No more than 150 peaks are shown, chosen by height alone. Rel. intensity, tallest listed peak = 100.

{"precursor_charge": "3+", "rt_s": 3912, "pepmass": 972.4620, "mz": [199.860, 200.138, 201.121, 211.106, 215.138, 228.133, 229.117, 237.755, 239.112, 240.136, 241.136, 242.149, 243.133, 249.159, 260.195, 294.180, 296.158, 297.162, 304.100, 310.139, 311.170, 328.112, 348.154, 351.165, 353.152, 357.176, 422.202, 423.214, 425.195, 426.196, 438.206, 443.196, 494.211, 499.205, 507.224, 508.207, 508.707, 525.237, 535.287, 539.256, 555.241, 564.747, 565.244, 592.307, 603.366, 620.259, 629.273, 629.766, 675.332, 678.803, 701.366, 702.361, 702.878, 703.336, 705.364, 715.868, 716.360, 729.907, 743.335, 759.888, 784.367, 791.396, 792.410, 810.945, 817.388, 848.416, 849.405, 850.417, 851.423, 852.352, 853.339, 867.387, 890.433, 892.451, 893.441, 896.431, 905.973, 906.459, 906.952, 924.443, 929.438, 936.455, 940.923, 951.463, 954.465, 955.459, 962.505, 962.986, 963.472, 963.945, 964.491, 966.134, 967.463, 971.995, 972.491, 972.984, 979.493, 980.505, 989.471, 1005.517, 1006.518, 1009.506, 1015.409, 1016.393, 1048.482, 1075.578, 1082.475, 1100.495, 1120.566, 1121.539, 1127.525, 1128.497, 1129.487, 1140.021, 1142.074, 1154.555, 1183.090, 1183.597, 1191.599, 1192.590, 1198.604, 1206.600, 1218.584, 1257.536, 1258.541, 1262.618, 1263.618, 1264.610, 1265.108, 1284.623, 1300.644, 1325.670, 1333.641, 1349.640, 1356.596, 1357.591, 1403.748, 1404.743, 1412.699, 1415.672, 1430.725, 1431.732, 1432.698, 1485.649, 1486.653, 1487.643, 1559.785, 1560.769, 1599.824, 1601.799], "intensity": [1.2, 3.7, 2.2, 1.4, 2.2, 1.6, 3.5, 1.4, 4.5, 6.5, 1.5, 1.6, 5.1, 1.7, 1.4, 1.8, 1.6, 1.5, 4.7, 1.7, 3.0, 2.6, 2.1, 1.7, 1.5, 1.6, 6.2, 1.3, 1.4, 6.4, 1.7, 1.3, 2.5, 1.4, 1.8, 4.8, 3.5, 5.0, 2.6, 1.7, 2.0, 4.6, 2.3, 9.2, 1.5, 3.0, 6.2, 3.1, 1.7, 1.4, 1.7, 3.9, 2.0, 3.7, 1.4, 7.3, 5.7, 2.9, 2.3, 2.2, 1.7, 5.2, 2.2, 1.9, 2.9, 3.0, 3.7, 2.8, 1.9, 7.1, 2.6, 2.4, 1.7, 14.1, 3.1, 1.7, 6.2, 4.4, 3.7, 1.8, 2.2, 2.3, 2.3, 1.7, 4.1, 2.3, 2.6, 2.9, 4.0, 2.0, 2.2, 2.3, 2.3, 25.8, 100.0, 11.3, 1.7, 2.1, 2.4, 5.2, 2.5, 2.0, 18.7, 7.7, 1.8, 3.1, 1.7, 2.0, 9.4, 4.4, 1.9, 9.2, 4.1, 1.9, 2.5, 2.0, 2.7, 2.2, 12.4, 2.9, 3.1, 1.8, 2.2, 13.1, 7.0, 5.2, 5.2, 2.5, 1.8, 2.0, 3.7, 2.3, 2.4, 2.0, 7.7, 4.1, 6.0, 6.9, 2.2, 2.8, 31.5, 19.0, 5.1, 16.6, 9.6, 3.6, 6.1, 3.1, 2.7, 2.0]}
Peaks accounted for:
422.202 → y(3)+ +GW[Dioxidation]K
535.287 → y(4)+ +L
592.307 → y(5)+ +G
791.396 → y(7)+ +AQ
892.451 → y(8)+ +T
1005.517 → y(9)+ +I
1120.566 → y(10)+ +D
1191.599 → y(11)+ +A
1262.618 → y(12)+ +A
1430.725 → y(14)+ +PA
715.868 → y(14)++
1559.785 → y(15)+ +E
239.112 → b(2)+ +TH
438.206 → b(5)+ +GAA
525.237 → b(6)+ +S
852.352 → b(9)+ +PDD
1015.409 → b(10)+ +Y
508.207 → b(10)++
1128.497 → b(11)+ +I
564.747 → b(11)++
1257.536 → b(12)+ +E
629.273 → b(12)++
1356.596 → b(13)+ +V
678.803 → b(13)++
1485.649 → b(14)+ +E
743.335 → b(14)++
348.154 → y(2)-NH3+
703.336 → y(6)-NH3+
1412.699 → y(14)-H2O+
507.224 → b(6)-H2O+
499.205 → b(10)-H2O++
620.259 → b(12)-H2O++
1100.495 → a(11)+
201.121 → internal EV-CO
211.106 → internal EV-H2O
215.138 → internal IT
228.133 → internal GLG
229.117 → internal EV
240.136 → internal PAA
243.133 → internal IE
311.170 → internal PAAA
328.112 → internal PDD
426.196 → internal PAAAD
508.707 → b(10)++ 13C
565.244 → b(11)++ 13C
1006.518 → y(9)+ 13C
1258.541 → b(12)+ 13C
1263.618 → y(12)+ 13C
1357.591 → b(13)+ 13C
1431.732 → y(14)+ 13C
1486.653 → b(14)+ 13C
Peptide: THGAASPDDYIEVEPAAADITAQGLGW[Dioxidation]K
Confidence in the match: high
Explained intensity: 45%
Backbone bonds with an ion: 18 of 27
Precursor neutral mass: 2914.364 Da

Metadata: The sample was prepared from Maribacter sp. MAR_2009_72. Sample details: strain: MAR_2009_72 (DSM 29384); material: cells; medium: HaHa_100V with 0.3 g/L casamino acids; treatment: galactose; dose: 2 g/L; time: harvest at OD600 0.25. Proteins were subjected to digestion with trypsin. Note that the data were acquired on Q Exactive HF with HCD fragmentation.